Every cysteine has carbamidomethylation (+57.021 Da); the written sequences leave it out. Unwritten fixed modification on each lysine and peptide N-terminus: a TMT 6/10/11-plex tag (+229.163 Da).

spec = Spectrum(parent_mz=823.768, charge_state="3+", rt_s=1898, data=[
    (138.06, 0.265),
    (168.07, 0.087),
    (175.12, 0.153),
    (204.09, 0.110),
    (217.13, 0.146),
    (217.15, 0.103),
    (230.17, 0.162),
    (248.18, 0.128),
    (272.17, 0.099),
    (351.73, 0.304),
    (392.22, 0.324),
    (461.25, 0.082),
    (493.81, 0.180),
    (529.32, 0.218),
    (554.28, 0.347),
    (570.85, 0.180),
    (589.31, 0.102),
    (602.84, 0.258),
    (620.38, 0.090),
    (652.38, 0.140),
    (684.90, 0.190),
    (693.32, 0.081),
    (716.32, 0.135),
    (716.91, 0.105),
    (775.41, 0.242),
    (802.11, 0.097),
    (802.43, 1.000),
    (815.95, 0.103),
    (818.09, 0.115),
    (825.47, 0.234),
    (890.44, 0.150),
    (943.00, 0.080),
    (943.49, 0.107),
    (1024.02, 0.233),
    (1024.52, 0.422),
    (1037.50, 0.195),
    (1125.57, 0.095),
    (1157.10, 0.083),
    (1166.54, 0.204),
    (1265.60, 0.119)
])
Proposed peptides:
1) KN(deam)GVQAM(ox)VEFDSVQSAQR, probability 98%
Elemental formula: C99[13C]8H175N27[15N]2O35S
Calculated monoisotopic mass: 2468.2735 Da
Bond coverage: 11 of 17
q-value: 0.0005
Protein's organism: Rattus norvegicus
Measured neutral mass: 2468.282 Da
Stretches of unproven order: K1-N2, G3-Q5, S12-V13, S15-Q17
Fragment annotation:
- 802.43: precursor-64^3+
- 351.73: b(2)^2+
- 602.84: b(7)^2+
- 775.41: y(7)
- 529.32: b(6)^2+
- 1166.54: y(10)
- 1037.50: y(9)
- 493.81: b(5)^2+
- 230.17: cleaved tag
- 175.12: y(1)
- 890.44: y(8)
- 652.38: b(8)^2+
- 1265.60: y(11)
- 818.09: precursor-17^3+
- 716.91: b(9)^2+
- 589.31: y(5)
- 461.25: y(4)

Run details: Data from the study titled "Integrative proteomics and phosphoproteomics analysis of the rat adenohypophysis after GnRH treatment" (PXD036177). Source species: Rattus norvegicus. The proteins underwent trypsin digestion. Mass spectrometer: Q Exactive HF. Fragmentation method: HCD.